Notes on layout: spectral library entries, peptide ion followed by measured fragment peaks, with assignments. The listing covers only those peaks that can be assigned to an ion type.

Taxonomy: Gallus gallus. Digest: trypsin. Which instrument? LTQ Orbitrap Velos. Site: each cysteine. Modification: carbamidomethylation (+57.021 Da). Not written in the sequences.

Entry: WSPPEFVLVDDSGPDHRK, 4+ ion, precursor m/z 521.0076
102.055 17 immonium E
110.072 17 immonium H
120.081 100 immonium F
129.102 33 y1-H2O
147.113 23 y1
324.155 35 int. PPE
440.274 38 y3
471.222 17 int. PPEF
597.266 16 b5
744.331 40 b6
796.406 47 y7
911.432 40 y8
1008.445 19 y9-H2O
1026.460 83 y9
1107.518 17 y10-H2O
1125.529 95 y10
1220.601 21 y11-H2O
1238.612 98 y11
1337.681 20 y12
Conf.: 99%